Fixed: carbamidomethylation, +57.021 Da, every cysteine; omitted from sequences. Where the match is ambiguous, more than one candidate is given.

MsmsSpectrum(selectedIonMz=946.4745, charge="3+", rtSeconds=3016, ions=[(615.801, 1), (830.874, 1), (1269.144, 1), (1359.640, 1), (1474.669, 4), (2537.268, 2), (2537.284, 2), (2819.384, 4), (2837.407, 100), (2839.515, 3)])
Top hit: HYEEFPTQKAQDDAFNLELSTLIK
Conf.: 60%
Lower-ranked matches: none close
Fragment assignments: 830.874 b_14(2+); 1269.144 y_22(2+); 1359.640 b_11; 1474.669 b_12; 2537.284 y_22; 2837.407 precursor

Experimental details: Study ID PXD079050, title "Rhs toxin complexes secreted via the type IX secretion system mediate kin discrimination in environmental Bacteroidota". Taxon: Chryseobacterium nematophagum. Conditions of this sample: material: culture supernatant (secreted proteins); genotype: wild type; time: overnight culture; extract: TCA precipitation. Protease used: trypsin. The instrument was timsTOF HT.